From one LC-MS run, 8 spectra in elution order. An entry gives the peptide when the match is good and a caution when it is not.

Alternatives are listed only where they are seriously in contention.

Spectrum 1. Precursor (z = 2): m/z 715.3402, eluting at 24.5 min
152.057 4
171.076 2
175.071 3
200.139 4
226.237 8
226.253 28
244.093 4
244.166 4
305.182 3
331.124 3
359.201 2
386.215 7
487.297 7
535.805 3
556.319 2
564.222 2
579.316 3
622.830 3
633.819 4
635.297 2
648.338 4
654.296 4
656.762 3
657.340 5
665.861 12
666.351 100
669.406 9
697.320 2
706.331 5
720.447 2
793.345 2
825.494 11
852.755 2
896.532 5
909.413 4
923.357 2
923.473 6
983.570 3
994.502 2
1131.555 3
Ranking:
  SSSSSAGVLS(+79.97)PSRK (98%)
Interpreted peaks: 487.297 = y4 | 654.296 = y5 | 923.473 = y8 | 994.502 = y9 | 175.071 = b2 | 564.222 = b7 | 556.319 = y5-H3PO4 | 669.406 = y6-H3PO4 | 825.494 = y8-H3PO4 | 896.532 = y9-H3PO4 | 983.570 = y10-H3PO4 | 535.805 = y11-H3PO4 2+ | 579.316 = y12-H3PO4 2+ | 622.830 = y13-H3PO4 2+ | 244.093 = b3-H2O | 331.124 = b4-H2O | 666.351 = p-H3PO4 2+ | 706.331 = p-H2O 2+

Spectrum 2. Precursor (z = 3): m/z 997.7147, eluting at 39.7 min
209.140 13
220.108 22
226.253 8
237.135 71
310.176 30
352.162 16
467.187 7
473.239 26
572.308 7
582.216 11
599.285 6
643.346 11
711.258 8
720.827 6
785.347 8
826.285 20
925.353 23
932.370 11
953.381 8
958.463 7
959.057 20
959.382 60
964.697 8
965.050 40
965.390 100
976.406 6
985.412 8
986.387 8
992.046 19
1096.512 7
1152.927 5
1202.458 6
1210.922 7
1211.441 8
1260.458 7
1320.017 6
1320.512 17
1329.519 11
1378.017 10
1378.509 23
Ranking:
  VHDDDEDVSSEDENET(+79.97)HNSNAVYYK (30%)
  VHDDDEDVSS(+79.97)EDENETHNSNAVYYK (30%)
  VHDDDEDVS(+79.97)SEDENETHNSNAVYYK (25%)
Interpreted peaks, taking the likeliest candidate: 310.176 = y2 | 473.239 = y3 | 572.308 = y4 | 643.346 = y5 | 958.463 = y8 | 1378.017 = y23 2+ | 964.697 = y24 3+ | 237.135 = b2 | 352.162 = b3 | 467.187 = b4 | 582.216 = b5 | 711.258 = b6 | 826.285 = b7 | 925.353 = b8 | 209.140 = a2 | 992.046 = p-NH3 3+ | 1378.509 = y23 2+ 13C

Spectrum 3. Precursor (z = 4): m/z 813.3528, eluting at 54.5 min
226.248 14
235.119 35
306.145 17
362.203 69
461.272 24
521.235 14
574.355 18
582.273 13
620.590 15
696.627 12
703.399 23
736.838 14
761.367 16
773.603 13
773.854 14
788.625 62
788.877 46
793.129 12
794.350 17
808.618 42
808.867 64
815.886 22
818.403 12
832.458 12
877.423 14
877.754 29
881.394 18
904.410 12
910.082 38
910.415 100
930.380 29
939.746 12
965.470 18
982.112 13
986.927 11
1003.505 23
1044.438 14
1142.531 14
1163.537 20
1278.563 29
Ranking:
  SEGQTLS(+79.97)PHREEGENQLDC(+57.02)GNEELVSQK (60%)
  S(+79.97)EGQTLSPHREEGENQLDC(+57.02)GNEELVSQK (15%)
  SEGQT(+79.97)LSPHREEGENQLDC(+57.02)GNEELVSQK (10%)
Interpreted peaks, taking the likeliest candidate: 362.203 = y3 | 461.272 = y4 | 574.355 = y5 | 703.399 = y6 | 1003.505 = y9 | 1163.537 = y10 | 582.273 = y10 2+ | 1278.563 = y11 | 910.415 = y16 2+ | 930.380 = b16 2+ | 620.590 = b16 3+ | 986.927 = b17 2+ | 1044.438 = b18 2+ | 696.627 = b18 3+ | 881.394 = b16-H3PO4 2+ | 235.119 = internal PH

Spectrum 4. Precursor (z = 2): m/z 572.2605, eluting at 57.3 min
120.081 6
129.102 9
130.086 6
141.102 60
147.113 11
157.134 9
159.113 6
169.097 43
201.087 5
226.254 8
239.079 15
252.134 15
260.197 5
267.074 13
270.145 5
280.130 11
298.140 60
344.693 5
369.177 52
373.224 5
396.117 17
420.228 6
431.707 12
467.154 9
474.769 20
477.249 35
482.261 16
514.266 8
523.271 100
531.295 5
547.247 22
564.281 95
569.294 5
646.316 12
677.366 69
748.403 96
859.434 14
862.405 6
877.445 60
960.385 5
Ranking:
  S(+79.97)VEALSGC(+57.02)LK (99%)
Interpreted peaks: 147.113 = y1 | 260.197 = y2 | 420.228 = y3 | 477.249 = y4 | 564.281 = y5 | 677.366 = y6 | 748.403 = y7 | 877.445 = y8 | 267.074 = b2 | 396.117 = b3 | 467.154 = b4 | 129.102 = y1-H2O | 130.086 = y1-NH3 | 859.434 = y8-H2O | 169.097 = b2-H3PO4 | 298.140 = b3-H3PO4 | 369.177 = b4-H3PO4 | 482.261 = b5-H3PO4 | 569.294 = b6-H3PO4 | 239.079 = a2 | 523.271 = p-H3PO4 2+ | 201.087 = internal EA

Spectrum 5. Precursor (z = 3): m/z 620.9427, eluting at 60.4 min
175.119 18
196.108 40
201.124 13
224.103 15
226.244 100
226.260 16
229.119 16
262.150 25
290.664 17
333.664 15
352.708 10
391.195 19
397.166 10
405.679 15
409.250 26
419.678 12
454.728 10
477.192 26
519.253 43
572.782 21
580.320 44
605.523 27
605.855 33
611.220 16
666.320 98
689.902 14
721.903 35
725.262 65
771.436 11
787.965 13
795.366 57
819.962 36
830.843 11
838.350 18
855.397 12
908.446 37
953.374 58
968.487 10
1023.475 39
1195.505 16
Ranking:
  SRS(+79.97)AENIDLEFQESR (75%)
  S(+79.97)RSAENIDLEFQESR (20%)
Interpreted peaks, taking the likeliest candidate: 175.119 = y1 | 262.150 = y2 | 391.195 = y3 | 519.253 = y4 | 666.320 = y5 | 333.664 = y5 2+ | 795.366 = y6 | 908.446 = y7 | 454.728 = y7 2+ | 1023.475 = y8 | 611.220 = b5 | 725.262 = b6 | 838.350 = b7 | 419.678 = b7 2+ | 953.374 = b8 | 477.192 = b8 2+ | 1195.505 = b10 | 855.397 = b8-H3PO4 | 968.487 = b9-H3PO4 | 201.124 = internal ID-CO | 229.119 = internal ID

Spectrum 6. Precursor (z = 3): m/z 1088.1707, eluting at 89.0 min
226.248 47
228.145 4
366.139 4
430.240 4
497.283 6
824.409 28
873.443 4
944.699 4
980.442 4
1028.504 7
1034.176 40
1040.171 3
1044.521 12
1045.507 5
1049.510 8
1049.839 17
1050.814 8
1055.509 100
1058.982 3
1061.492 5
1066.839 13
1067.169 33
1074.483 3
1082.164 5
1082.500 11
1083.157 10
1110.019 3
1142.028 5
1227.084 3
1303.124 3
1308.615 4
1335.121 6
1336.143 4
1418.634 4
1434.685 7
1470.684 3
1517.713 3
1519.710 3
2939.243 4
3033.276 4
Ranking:
  RASLS(+79.97)TGNIPEM(+15.99)FDGRPSFTEGSGLEASPR (30%)
  RAS(+79.97)LSTGNIPEM(+15.99)FDGRPSFTEGSGLEASPR (25%)
Interpreted peaks, taking the likeliest candidate: 430.240 = y4 | 873.443 = y9 | 1434.685 = y14 | 824.409 = y16 2+ | 1142.028 = y21 2+ | 228.145 = b2 | 1110.019 = y21-CH4SO 2+ | 497.283 = b5-H3PO4 | 1517.713 = b14-H3PO4 | 1055.509 = p-H3PO4 3+ | 1066.839 = p-CH4SO 3+ | 1082.164 = p-H2O 3+ | 1082.500 = p-NH3 3+ | 1067.169 = p-CH4SO 3+ 13C

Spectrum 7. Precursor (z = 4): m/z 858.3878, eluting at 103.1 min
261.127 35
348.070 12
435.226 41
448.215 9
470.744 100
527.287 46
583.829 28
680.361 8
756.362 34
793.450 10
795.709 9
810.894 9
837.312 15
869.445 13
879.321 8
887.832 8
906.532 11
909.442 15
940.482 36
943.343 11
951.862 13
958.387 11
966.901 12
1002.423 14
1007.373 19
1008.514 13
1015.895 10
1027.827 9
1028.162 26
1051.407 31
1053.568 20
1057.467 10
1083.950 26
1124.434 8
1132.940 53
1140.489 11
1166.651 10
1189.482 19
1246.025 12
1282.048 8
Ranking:
  LM(+15.99)PEPTAIALLYAQQQQMTTHDNM(+15.99)GS(+79.97)GSER (70%)
  LM(+15.99)PEPTAIALLYAQQQQMTTHDNM(+15.99)GSGS(+79.97)ER (5%)
Interpreted peaks, taking the likeliest candidate: 448.215 = y4 | 887.832 = y15 2+ | 951.862 = y16 2+ | 1015.895 = y17 2+ | 1051.407 = y18 2+ | 1132.940 = y19 2+ | 1189.482 = y20 2+ | 1246.025 = y21 2+ | 1057.467 = y28 3+ | 261.127 = b2 | 756.362 = b7 | 869.445 = b8 | 940.482 = b9 | 1053.568 = b10 | 1166.651 = b11 | 879.321 = y15-NH3 2+ | 943.343 = y16-NH3 2+ | 966.901 = y17-H3PO4 2+ | 1007.373 = y17-NH3 2+ | 1002.423 = y18-H3PO4 2+ | 1083.950 = y19-H3PO4 2+ | 1124.434 = y19-NH3 2+ | 1140.489 = y20-H3PO4 2+

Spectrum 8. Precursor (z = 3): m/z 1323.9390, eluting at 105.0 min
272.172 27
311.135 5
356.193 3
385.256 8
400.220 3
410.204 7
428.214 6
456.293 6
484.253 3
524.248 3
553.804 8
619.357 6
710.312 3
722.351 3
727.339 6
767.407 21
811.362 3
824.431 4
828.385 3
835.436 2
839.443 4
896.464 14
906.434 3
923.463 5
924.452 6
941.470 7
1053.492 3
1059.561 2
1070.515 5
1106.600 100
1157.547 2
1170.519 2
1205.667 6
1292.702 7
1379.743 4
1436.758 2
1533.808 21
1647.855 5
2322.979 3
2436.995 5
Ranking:
  NLQQNETIESGSQSQGSFS(+79.97)GYNPGSSVPLGGYYALPR (25%)
  NLQQNETIESGSQSQGS(+79.97)FSGYNPGSSVPLGGYYALPR (25%)
  NLQQNETIESGS(+79.97)QSQGSFSGYNPGSSVPLGGYYALPR (25%)
  NLQQNETIESGSQS(+79.97)QGSFSGYNPGSSVPLGGYYALPR (25%)
Interpreted peaks, taking the likeliest candidate: 272.172 = y2 | 385.256 = y3 | 456.293 = y4 | 619.357 = y5 | 839.443 = y7 | 896.464 = y8 | 1106.600 = y10 | 553.804 = y10 2+ | 1205.667 = y11 | 1292.702 = y12 | 1379.743 = y13 | 1436.758 = y14 | 1533.808 = y15 | 767.407 = y15 2+ | 1647.855 = y16 | 824.431 = y16 2+ | 356.193 = b3 | 484.253 = b4 | 727.339 = b6 | 828.385 = b7 | 941.470 = b8 | 1070.515 = b9 | 1157.547 = b10 | 2436.995 = b22 | 710.312 = b6-NH3 | 811.362 = b7-NH3 | 923.463 = b8-H2O | 924.452 = b8-NH3 | 1053.492 = b9-NH3 | 428.214 = internal PGSSV

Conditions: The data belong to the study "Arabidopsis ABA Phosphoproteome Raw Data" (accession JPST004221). The material is from Arabidopsis thaliana. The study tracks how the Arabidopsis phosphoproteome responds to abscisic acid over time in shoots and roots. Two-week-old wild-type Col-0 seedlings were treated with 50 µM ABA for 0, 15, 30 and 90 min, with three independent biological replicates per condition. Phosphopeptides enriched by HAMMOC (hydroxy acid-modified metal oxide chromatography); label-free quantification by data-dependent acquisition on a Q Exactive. Experimental condition: strain: Col-0; genotype: wild type; material: shoot; treatment: abscisic acid (ABA); dose: 50 µM; time: 90 min; extract: phosphopeptide enrichment (HAMMOC). Proteolytic enzyme: trypsin. Fragmentation was carried out by HCD, with Q Exactive as the instrument.